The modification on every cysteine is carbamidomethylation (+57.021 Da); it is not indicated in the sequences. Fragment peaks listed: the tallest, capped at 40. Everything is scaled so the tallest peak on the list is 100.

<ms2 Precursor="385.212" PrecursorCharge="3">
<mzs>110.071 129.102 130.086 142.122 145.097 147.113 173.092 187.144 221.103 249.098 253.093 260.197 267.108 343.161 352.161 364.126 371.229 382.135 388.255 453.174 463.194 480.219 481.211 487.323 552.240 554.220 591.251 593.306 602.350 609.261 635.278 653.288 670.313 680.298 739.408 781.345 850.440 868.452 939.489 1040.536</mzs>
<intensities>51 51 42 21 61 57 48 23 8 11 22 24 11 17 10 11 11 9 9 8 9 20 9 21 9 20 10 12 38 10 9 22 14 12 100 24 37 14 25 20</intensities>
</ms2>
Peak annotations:
mz,ion
147.11,y1
260.20,y2
388.26,y3
487.32,y4
602.35,y5
739.41,y6
868.45,y7
939.49,y8
1040.54,y9
129.10,y1-H2O
130.09,y1-NH3
371.23,y3-NH3
850.44,y7-H2O
187.14,a2
145.10,internal TA-CO
173.09,internal TA
249.10,internal EH-H2O
253.09,internal HD
267.11,internal EH
343.16,internal DVQ
352.16,internal HDV
364.13,internal EHD-H2O
382.14,internal EHD
453.17,internal AEHD
480.22,internal HDVQ
110.07,Imm-H
Putative IDs:
* ITAEHDVQIK | confident
Mods: none
Theoretical neutral mass: 1152.6139 Da
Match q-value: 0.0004
Specificity: one end was not made by the enzyme
Stretches of unproven order: none

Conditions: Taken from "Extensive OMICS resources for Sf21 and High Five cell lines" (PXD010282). The study covers Spodoptera frugiperda and Trichoplusia ni. Sample details: strain: Sf21; material: cells; extract: tryptic peptides, high pH reversed-phase prefractionated; method: MaxQuant Andromeda peak list, HCD FTMS. The enzyme used for digestion was trypsin. Processing: isotope clusters collapsed and converted to charge 1; other peaks left as measured.